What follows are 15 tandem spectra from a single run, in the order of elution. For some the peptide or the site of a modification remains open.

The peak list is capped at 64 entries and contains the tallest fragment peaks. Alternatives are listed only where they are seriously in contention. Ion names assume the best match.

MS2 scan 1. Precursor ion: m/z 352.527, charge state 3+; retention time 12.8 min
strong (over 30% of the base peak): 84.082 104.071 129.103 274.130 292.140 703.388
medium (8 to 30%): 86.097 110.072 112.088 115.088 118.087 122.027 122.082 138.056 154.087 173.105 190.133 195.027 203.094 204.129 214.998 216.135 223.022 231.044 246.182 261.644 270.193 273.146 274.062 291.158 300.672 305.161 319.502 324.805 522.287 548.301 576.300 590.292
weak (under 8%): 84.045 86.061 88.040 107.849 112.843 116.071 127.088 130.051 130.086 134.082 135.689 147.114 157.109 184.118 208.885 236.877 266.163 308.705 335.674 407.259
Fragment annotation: 84.082: immonium K-17 | 86.097: immonium L/I | 88.040: immonium D | 110.072: immonium H | 112.088: immonium R-17 | 118.087: y1 | 127.088: b2-17^2 | 204.129: b3^2 | 246.182: y2 | 261.644: b4^2 | 270.193: b2 | 305.161: b5^2 | 407.259: b3 | 522.287: b4
Rank 1: RLHDSNSKV (fairly high)
Elemental formula: C43H74N16O15; Backbone bonds with an ion: 6 of 8; Taxon: Homo sapiens

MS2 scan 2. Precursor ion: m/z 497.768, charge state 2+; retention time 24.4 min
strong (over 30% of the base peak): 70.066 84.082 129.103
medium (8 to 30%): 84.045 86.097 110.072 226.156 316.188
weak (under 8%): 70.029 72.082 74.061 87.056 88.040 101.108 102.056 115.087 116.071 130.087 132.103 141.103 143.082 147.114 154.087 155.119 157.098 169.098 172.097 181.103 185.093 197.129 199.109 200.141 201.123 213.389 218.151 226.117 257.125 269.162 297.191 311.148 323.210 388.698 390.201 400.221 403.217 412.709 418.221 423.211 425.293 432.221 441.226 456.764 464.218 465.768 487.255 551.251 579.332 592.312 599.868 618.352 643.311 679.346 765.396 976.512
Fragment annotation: 70.066: immonium P | 74.061: immonium T | 84.082: immonium K-17 | 86.097: immonium L/I | 101.108: a1 | 132.103: y1 | 201.123: y2-18 | 316.188: y3 | 388.698: b7^2 | 400.221: b4-64 | 403.217: y4 | 423.211: b8-18^2 | 432.221: b8^2 | 464.218: b4 | 465.768: parent-64^2 | 592.312: b5 | 618.352: y6 | 679.346: b6 | 765.396: y7
Rank 1: KTM(ox)SKSPSL (high)
Elemental formula: C41H75N11O15S; Backbone bonds with an ion: 7 of 8; Taxon: Homo sapiens

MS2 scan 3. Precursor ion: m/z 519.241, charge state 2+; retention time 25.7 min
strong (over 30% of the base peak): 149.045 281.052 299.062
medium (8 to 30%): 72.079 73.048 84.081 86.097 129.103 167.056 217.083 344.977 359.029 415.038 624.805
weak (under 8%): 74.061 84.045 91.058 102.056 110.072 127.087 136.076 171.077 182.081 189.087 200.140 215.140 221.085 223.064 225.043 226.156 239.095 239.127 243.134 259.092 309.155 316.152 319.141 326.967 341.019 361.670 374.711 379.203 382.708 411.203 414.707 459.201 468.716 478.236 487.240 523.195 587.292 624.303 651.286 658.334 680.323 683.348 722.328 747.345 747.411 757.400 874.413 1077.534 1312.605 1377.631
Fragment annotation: 72.079: immonium V | 74.061: a1 | 84.081: immonium K-17 | 110.072: immonium H | 136.076: immonium Y | 182.081: y1 | 189.087: a2 | 217.083: b2 | 316.152: b3 | 319.141: y2 | 361.670: y6^2 | 379.203: y7-64^2 | 411.203: y7^2 | 459.201: y4-64 | 468.716: y8^2 | 487.240: parent-64^2 | 523.195: y4 | 587.292: y5-64 | 651.286: y5 | 658.334: y6-64 | 722.328: y6 | 757.400: y7-64
Rank 1: TDVAKGM(ox)HY (fairly high)
Elemental formula: C44H68N12O15S; Backbone bonds with an ion: 7 of 8; Taxon: Homo sapiens

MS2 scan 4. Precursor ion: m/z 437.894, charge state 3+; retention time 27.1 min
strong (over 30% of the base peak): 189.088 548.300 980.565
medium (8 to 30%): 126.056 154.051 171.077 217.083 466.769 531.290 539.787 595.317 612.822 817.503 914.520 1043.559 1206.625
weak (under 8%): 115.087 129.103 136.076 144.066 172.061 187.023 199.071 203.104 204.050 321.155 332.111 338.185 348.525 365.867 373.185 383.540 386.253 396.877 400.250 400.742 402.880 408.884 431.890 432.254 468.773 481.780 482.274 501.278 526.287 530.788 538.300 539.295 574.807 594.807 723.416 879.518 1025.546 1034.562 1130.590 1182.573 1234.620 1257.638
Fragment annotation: 136.076: immonium Y | 189.088: a2 | 199.071: b2-18 | 217.083: b2 | 321.155: y2-17 | 332.111: b3 | 338.185: y2 | 365.867: y9^3 | 373.185: int. DTR | 386.253: int. TRK | 408.884: y10^3 | 431.890: parent-18^3 | 481.780: y8-18^2 | 482.274: y8-17^2 | 501.278: int. DTRK | 538.300: y4 | 539.295: y9-18^2 | 539.787: y9-17^2 | 548.300: y9^2 | 595.317: y5 | 612.822: y10^2 | 723.416: y6 | 879.518: y7 | 980.565: y8 | 1130.590: b10 | 1206.625: y10-18
Rank 1: SEDTRKGTVRY (high)
Elemental formula: C54H90N18O20; Backbone bonds with an ion: 9 of 10; Taxon: Homo sapiens

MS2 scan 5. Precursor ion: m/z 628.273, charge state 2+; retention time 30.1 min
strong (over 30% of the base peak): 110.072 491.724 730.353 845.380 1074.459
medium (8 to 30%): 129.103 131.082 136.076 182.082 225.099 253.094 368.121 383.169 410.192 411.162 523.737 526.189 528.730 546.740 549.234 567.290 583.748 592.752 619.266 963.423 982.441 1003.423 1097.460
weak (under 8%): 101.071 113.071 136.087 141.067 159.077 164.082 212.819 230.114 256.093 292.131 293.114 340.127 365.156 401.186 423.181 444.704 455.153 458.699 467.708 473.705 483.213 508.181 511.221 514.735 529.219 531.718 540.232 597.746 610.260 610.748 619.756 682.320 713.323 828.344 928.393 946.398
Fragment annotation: 101.071: immonium Q | 110.072: immonium H | 131.082: a2 | 136.076: immonium Y | 141.067: b2-18 | 159.077: b2 | 182.082: y1 | 225.099: int. DH-28 | 230.114: int. TQ | 253.094: int. DH | 256.093: b3-18 | 292.131: y2-18 | 293.114: y2-17 | 340.127: int. SDH | 368.121: int. DHD | 383.169: a4 | 411.162: b4 | 423.181: b7^2 | 455.153: int. SDHD | 473.705: b8^2 | 483.213: y7-17^2 | 491.724: y7^2 | 508.181: b5-18 | 526.189: b5 | 528.730: b9-18^2 | 529.219: b9-17^2 | 540.232: y8-18^2 | 549.234: y8^2 | 567.290: y4 | 583.748: y9-18^2 | 592.752: y9^2 | 619.266: parent-18^2 | 619.756: parent-17^2 | 713.323: y5-17 | 730.353: y5 | 828.344: y6-17 | 845.380: y6 | 928.393: b8-18 | 946.398: b8 | 982.441: y7 | 1074.459: b9 | 1097.460: y8
Rank 1: ASDHDYRTQY (high)
Elemental formula: C53H74N16O20; Backbone bonds with an ion: 9 of 9; Taxon: Homo sapiens

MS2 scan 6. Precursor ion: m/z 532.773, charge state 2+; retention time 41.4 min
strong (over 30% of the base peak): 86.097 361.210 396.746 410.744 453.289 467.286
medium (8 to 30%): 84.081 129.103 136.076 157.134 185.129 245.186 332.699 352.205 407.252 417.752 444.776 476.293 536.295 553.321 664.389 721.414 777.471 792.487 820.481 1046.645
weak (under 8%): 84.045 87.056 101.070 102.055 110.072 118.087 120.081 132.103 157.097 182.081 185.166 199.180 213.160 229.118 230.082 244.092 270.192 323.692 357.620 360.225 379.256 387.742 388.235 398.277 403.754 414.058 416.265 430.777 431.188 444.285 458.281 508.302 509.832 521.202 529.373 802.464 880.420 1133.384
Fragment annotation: 84.045: immonium E-18 | 84.081: immonium K-17 | 86.097: immonium L/I | 87.056: immonium N | 102.055: immonium E | 118.087: y1 | 136.076: immonium Y | 157.134: a2 | 185.129: b2 | 360.225: y3 | 880.420: y7
Rank 1: ALNENYKNV (medium)
Apparently also in the isolation window: RLHEKGVLL (2+), giving 132.103: y1 | 245.186: y2 | 270.192: b2 | 407.252: b3 | 529.373: y5 | 536.295: b4 | 664.389: b5 | 721.414: b6 | 820.481: b7

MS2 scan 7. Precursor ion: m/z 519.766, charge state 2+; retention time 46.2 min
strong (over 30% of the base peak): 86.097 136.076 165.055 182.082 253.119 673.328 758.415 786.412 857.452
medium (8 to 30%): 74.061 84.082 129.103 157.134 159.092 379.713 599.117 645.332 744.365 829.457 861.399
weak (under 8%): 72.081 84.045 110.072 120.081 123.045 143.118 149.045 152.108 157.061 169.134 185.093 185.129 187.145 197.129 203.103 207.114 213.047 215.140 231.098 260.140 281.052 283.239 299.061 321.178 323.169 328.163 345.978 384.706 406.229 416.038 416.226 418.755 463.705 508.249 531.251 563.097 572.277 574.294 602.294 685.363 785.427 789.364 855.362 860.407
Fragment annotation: 74.061: a1 | 86.097: immonium L/I | 136.076: immonium Y | 157.134: int. AL-28 | 182.082: y1 | 185.129: int. AL | 253.119: y2 | 328.163: b7-18^2 | 384.706: b8-18^2 | 416.226: b4 | 531.251: b5 | 574.294: a6 | 602.294: b6 | 645.332: a7 | 673.328: b7 | 758.415: a8 | 786.412: b8 | 829.457: a9 | 857.452: b9
Rank 1: TSARDAALAY (high)
Elemental formula: C44H71N13O16; Backbone bonds with an ion: 6 of 9; Taxon: Homo sapiens

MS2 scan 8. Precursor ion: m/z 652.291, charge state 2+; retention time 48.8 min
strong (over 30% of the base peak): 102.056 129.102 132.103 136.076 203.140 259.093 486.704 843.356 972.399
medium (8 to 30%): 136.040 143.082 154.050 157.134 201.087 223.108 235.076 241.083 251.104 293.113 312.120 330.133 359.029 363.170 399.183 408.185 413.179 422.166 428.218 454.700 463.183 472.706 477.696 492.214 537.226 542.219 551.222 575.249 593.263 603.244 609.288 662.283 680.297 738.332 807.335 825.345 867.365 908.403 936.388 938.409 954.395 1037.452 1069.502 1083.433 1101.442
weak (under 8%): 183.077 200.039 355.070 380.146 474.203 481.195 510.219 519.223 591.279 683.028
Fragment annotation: 102.056: immonium E | 132.103: y1 | 136.076: immonium Y | 183.077: int. EA-18 | 201.087: int. EA | 203.140: y2 | 223.108: int. SY-28 | 235.076: b2 | 241.083: int. EE-18 | 251.104: int. SY | 259.093: int. EE | 293.113: int. YE | 363.170: b3 | 380.146: int. SYE | 413.179: b7-18^2 | 428.218: b4-64 | 474.203: b4-18 | 477.696: b8-18^2 | 481.195: int. ETSY | 486.704: b8^2 | 492.214: b4 | 542.219: b9-18^2 | 551.222: b9^2 | 575.249: b5-18 | 593.263: b5 | 662.283: b6-18 | 680.297: b6 | 825.345: b7-18 | 843.356: b7 | 908.403: b8-64 | 954.395: b8-18 | 972.399: b8 | 1069.502: y9 | 1083.433: b9-18 | 1101.442: b9
Rank 1: SM(ox)KETSYEEAL (high)
Elemental formula: C54H86N12O23S; Backbone bonds with an ion: 9 of 10; Taxon: Homo sapiens

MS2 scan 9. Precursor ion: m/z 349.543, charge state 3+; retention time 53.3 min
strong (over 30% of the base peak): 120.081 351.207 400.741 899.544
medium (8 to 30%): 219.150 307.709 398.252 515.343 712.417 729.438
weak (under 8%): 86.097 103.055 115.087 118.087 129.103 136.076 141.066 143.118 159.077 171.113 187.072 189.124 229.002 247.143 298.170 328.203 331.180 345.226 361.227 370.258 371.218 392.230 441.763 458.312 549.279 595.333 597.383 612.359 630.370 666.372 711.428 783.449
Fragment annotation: 86.097: immonium L/I | 118.087: y1 | 120.081: immonium F | 159.077: int. AD-28 | 171.113: y2-18 | 187.072: int. AD | 189.124: y2 | 219.150: a2 | 247.143: b2 | 307.709: y5^2 | 345.226: y3 | 392.230: y7-17^2 | 400.741: y7^2 | 441.763: y8-17^2 | 458.312: y4 | 597.383: y5-17 | 711.428: y6-18 | 712.417: y6-17 | 729.438: y6 | 783.449: y7-17 | 899.544: y8
Rank 1: FVADRLRAV (high)
Elemental formula: C47H79N15O12; Backbone bonds with an ion: 8 of 8; Taxon: Homo sapiens

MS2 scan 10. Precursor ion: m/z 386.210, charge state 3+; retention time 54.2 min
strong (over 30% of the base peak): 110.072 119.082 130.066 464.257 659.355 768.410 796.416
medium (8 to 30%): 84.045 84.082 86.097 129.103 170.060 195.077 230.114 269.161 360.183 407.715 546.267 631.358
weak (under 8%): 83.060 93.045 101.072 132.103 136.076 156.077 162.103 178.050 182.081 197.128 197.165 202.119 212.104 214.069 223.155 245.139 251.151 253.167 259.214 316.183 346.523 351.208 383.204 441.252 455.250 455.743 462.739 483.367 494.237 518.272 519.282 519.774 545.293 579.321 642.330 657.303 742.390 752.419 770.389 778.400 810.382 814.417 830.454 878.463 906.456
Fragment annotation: 84.045: immonium E-18 | 86.097: immonium L/I | 101.072: immonium Q | 110.072: immonium H | 132.103: y1 | 136.076: immonium Y | 202.119: a2 | 212.104: b2-18 | 230.114: b2 | 251.151: y2-18 | 269.161: y2 | 351.208: y5^2 | 383.204: int. PER | 455.250: y7-18^2 | 455.743: y7-17^2 | 464.257: y7^2 | 519.282: y8-18^2 | 519.774: y8-17^2 | 546.267: int. PERY | 659.355: int. PERYI | 796.416: int. PERYIH | 830.454: y6
Rank 1: TQPERYIHL (high)
Elemental formula: C52H81N15O15; Backbone bonds with an ion: 5 of 8; Taxon: Homo sapiens

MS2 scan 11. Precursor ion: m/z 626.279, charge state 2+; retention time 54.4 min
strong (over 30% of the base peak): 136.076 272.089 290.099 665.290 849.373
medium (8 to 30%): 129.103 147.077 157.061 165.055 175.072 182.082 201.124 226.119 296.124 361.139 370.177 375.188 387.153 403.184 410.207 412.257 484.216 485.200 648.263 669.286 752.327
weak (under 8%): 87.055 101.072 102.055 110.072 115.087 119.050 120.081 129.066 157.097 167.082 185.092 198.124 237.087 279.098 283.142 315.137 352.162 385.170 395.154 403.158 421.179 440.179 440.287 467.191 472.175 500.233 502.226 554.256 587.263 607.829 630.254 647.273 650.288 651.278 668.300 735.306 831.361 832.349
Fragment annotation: 87.055: immonium N | 101.072: immonium Q | 136.076: immonium Y | 147.077: a2 | 157.061: b2-18 | 157.097: int. PS-28 | 167.082: int. PS-18 | 175.072: b2 | 182.082: y1 | 185.092: int. PS | 198.124: int. PQ-28 | 226.119: int. PQ | 272.089: b3-18 | 279.098: y2-17 | 283.142: int. PQG | 290.099: b3 | 296.124: y2 | 375.188: a4 | 385.170: b4-18 | 403.184: b4 | 410.207: int. PSPQ | 440.179: y4 | 484.216: int. PQGSN | 500.233: b5 | 554.256: int. PSPQGS | 587.263: b6 | 647.273: y6-18 | 648.263: y6-17 | 665.290: y6 | 735.306: y7-17 | 752.327: y7 | 831.361: y8-18 | 832.349: y8-17 | 849.373: y8
Rank 1: SSDLPSPQGSNY (high)
Elemental formula: C52H78N14O22; Backbone bonds with an ion: 8 of 11; Taxon: Homo sapiens

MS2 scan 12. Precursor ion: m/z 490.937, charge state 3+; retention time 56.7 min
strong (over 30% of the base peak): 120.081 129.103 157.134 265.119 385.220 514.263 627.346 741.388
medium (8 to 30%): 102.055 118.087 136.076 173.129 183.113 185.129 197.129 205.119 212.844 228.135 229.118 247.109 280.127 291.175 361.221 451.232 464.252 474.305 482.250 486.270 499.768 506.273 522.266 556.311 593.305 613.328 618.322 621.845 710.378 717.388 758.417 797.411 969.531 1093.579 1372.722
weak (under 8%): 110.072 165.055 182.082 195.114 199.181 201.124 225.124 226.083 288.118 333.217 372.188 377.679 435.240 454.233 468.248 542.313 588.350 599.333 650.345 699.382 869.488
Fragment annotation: 102.055: immonium E | 118.087: y1 | 228.135: y2-18 | 229.118: y2-17 | 372.188: int. NKE | 385.220: b3 | 486.270: a4 | 499.768: b8^2 | 514.263: b4 | 556.311: b9^2 | 613.328: b10^2 | 627.346: b5 | 741.388: b6 | 869.488: b7
Rank 1: RIDEINKELNQV (high)
Elemental formula: C62H107N19O22; Backbone bonds with an ion: 9 of 11; Taxon: Homo sapiens

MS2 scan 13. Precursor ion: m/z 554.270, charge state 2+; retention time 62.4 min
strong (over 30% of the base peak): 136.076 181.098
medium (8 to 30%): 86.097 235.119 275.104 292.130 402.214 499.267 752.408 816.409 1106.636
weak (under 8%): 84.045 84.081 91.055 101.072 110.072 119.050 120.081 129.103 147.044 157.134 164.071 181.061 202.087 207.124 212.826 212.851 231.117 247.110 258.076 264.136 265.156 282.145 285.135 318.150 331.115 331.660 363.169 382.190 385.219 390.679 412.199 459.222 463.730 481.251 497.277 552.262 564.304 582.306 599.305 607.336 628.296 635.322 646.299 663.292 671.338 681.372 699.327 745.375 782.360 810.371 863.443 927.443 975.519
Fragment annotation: 84.045: immonium Q-17 | 101.072: immonium Q | 110.072: immonium H | 120.081: immonium F | 136.076: immonium Y | 207.124: int. PH-28 | 235.119: int. PH | 247.110: int. VM(ox) | 264.136: a2 | 265.156: y2 | 275.104: b2-17 | 285.135: int. HF | 292.130: b2 | 318.150: int. AVM(ox) | 363.169: b3 | 382.190: int. PHF | 402.214: y3 | 499.267: y4 | 582.306: y5-64 | 646.299: y5 | 681.372: y6-64 | 745.375: y6 | 752.408: y7-64 | 816.409: y7 | 927.443: y8-17
Rank 1: YQAVM(ox)PHFV (high)
Elemental formula: C52H74N12O13S; Backbone bonds with an ion: 6 of 8; Taxon: Homo sapiens

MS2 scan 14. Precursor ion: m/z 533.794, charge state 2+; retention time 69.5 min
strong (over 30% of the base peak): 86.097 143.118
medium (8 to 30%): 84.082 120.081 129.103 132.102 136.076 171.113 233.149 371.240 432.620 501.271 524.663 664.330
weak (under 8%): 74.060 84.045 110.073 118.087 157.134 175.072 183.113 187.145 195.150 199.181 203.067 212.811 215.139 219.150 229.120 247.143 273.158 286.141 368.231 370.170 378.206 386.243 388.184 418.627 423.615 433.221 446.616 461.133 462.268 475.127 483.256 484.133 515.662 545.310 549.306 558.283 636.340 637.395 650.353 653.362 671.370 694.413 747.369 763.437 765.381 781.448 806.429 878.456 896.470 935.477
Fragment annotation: 74.060: immonium T | 84.082: immonium K-17 | 86.097: immonium L/I | 132.102: y1 | 136.076: immonium Y | 143.118: a2 | 171.113: b2 | 175.072: int. DS-28 | 203.067: int. DS | 215.139: y2-18 | 229.120: int. LD | 233.149: y2 | 273.158: int. SGK | 286.141: b3 | 378.206: y3-18 | 388.184: int. DSGK | 462.268: int. GKLY | 558.283: b6 | 637.395: y5 | 653.362: b7-18 | 671.370: b7 | 694.413: y6 | 763.437: y7-18 | 781.448: y7 | 878.456: y8-18 | 896.470: y8 | 935.477: b9
Rank 1: GLDSGKLYTL (high)
Elemental formula: C48H79N11O16; Backbone bonds with an ion: 8 of 9; Taxon: Homo sapiens

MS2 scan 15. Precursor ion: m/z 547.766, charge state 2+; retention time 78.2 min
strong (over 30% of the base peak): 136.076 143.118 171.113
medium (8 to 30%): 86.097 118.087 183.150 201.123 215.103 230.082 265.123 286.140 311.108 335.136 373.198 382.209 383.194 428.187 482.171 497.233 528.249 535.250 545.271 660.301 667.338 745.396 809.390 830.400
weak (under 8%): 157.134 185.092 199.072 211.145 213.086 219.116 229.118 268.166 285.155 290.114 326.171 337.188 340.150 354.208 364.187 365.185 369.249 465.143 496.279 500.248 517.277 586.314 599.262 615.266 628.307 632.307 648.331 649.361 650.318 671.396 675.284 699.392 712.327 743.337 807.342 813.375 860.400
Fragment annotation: 86.097: immonium L/I | 118.087: y1 | 136.076: immonium Y | 143.118: a2 | 171.113: b2 | 183.150: int. PL-28 | 185.092: int. DP-28 | 201.123: y2-64 | 211.145: int. PL | 213.086: int. DP | 215.103: int. VD | 265.123: y2 | 268.166: int. PLG | 285.155: int. LGN | 286.140: b3 | 311.108: int. YM(ox) | 326.171: int. DPL | 335.136: int. GNY | 364.187: y3-64 | 365.185: b4-18 | 382.209: int. PLGN | 383.194: b4 | 428.187: y3 | 482.171: int. GNYM(ox) | 496.279: b5 | 535.250: y5-64 | 545.271: int. PLGNY | 650.318: b7-17 | 667.338: b7 | 712.327: y6 | 809.390: y7 | 813.375: b8-17 | 830.400: b8
Rank 1: AVDPLGNYM(ox)V (high)
Elemental formula: C48H75N11O16S; Backbone bonds with an ion: 7 of 9; Taxon: Homo sapiens

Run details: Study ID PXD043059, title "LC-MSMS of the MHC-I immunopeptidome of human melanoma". The analysed material came from Homo sapiens. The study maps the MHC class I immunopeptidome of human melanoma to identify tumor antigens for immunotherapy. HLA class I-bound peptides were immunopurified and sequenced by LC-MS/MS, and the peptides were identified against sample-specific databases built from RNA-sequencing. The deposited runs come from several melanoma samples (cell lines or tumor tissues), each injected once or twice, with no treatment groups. Sample conditions: extract: MHC class I immunoprecipitated peptides. Digestion protocol: none (no protease). MS/MS acquired on orbitrap.